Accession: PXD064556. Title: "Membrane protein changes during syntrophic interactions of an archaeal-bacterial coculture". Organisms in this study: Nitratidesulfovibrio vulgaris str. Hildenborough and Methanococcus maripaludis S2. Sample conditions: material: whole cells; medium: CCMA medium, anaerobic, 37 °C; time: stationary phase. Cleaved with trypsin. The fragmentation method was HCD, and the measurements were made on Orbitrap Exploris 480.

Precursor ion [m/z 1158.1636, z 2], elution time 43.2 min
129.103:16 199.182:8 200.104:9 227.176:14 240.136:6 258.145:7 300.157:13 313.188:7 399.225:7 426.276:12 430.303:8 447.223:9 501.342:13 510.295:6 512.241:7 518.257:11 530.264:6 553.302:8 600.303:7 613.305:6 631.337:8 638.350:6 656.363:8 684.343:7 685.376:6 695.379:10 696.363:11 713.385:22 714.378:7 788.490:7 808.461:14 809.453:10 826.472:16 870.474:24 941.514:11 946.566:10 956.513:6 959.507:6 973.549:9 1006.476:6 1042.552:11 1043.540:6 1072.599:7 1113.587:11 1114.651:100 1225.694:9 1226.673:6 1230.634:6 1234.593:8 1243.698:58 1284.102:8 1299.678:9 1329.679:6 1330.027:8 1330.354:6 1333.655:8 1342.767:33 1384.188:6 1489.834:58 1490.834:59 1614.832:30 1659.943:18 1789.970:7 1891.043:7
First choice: LLAQTEGIFVEPASASSIAGLIK (90%)
Mods: none | Formula: C105H175N25O33 | Monoisotopic mass: 2314.2784 Da | Error: +14.8 ppm | Share of listed intensity explained: 70% | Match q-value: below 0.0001 | Organism: Methanococcus maripaludis | Neutral mass: 2314.313 Da
What each peak is: 129.103 (y1-H2O), 199.182 (a2), 200.104 (AQ internal), 227.176 (b2), 313.188 (LAQ internal), 426.276 (b4), 430.303 (y4), 447.223 (EGIF internal), 501.342 (y5), 510.295 (b5-NH3), 638.350 (b6-H2O), 656.363 (b6), 695.379 (b7-H2O), 696.363 (b7-NH3), 713.385 (b7), 788.490 (y8), 808.461 (b8-H2O), 809.453 (b8-NH3), 826.472 (b8), 946.566 (y10), 956.513 (b9-NH3), 973.549 (b9), 1072.599 (b10), 1114.651 (y12), 1225.694 (y13-H2O), 1226.673 (y13-NH3), 1243.698 (y13), 1342.767 (y14), 1489.834 (y15), 1490.834 (y15 isotope), 1614.832 (b16), 1659.943 (y17)
Looks chimeric with: EAVVMTAPIAVLDSEASLDAADK/2 at m/z 1158.59, with 300.157 (b3), 399.225 (b4), 530.264 (b5), 1006.476 (y10), 1234.593 (y12), 1333.655 (y13)